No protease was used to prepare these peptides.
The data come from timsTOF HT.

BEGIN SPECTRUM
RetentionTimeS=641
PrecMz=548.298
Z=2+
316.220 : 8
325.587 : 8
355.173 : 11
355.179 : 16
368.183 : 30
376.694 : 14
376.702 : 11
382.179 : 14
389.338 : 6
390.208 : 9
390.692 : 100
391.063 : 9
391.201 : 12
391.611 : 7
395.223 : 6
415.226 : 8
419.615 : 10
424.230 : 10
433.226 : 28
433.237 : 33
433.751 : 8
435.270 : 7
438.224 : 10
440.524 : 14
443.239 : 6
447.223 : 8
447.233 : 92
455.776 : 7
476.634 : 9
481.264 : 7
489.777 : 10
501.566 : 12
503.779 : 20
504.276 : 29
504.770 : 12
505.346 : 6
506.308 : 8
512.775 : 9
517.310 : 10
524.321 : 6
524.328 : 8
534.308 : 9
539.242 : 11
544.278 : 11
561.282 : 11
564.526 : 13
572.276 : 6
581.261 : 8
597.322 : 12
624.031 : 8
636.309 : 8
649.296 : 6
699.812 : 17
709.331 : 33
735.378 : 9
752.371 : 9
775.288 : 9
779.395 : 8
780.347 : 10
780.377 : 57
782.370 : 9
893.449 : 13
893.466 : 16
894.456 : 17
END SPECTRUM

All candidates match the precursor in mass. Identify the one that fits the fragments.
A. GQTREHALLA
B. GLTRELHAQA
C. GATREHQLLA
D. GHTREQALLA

GQTREHALLA, choice A.

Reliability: 0.99
Marked peaks: 316.22 y3, 524.32 y5, 443.24 b4, 572.28 b5, 709.33 b6, 355.17 b6 2+, 780.38 b7, 390.69 b7 2+, 893.47 b8, 447.23 b8 2+, 503.78 b9 2+, 382.18 b7-NH3 2+, 438.22 b8-H2O 2+, 435.27 int HALL